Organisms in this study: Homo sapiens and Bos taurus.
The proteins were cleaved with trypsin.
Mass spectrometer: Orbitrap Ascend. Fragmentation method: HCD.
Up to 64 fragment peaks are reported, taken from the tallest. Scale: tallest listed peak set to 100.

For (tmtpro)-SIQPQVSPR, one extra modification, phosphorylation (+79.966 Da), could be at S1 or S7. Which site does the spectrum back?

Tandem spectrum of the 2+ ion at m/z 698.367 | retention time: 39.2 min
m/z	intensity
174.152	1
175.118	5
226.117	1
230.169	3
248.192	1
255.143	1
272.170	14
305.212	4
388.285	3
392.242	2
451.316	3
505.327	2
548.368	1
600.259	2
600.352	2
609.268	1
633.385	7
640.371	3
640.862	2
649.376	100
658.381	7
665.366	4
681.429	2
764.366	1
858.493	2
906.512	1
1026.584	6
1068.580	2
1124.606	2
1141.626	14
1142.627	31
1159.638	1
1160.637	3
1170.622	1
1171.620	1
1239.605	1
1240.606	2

S7 accounts for b2+ at 505.327, b3+ at 633.385 and b5+ at 858.493, which S1 cannot do. The site turns out to be S7: (tmtpro)-SIQPQVS(ph)PR.

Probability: 0.99
Peak annotations:
y1+	175.118
int(QP)	226.117
y2-NH3+	255.143
y2+	272.170
tag ion	305.212
b1+	392.242
b2+	505.327
b3+	633.385
parent-H3PO4++	649.376
y6-H3PO4+	665.366
b5+	858.493
y8-H3PO4+	906.512
b7-H3PO4+	1026.584